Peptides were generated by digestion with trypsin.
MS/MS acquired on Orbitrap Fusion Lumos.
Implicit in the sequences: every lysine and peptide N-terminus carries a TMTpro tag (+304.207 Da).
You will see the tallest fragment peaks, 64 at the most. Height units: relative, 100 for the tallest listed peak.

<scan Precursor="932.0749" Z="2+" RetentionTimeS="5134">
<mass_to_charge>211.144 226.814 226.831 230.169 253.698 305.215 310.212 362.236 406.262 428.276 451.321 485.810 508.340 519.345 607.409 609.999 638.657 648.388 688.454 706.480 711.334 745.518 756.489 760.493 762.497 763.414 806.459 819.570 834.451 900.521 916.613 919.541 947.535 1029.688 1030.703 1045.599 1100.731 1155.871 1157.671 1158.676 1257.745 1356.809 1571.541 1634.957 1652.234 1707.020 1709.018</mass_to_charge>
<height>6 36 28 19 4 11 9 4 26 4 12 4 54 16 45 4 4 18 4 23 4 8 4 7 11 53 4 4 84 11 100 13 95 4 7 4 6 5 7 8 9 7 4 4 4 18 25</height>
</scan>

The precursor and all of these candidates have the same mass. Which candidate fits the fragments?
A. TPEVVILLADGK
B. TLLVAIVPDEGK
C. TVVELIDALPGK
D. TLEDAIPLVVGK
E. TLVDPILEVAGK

D = TLEDAIPLVVGK. How many b and y ions match? 3 for A, 4 for B, 3 for C, 14 for D and 4 for E.

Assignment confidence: 0.99
Assigned peaks: int IP (211.14), tag ion (305.22), int PLV (310.21), b1 (406.26), y1 (451.32), y2 (508.34), b2 (519.35), y3 (607.41), b3 (648.39), y4 (706.48), b4 (763.41), a5 (806.46), b5 (834.45), y6 (916.61), a6 (919.54), b6 (947.54), y7 (1029.69), y8 (1100.73), b8 (1157.67), b8 M+1 (1158.68)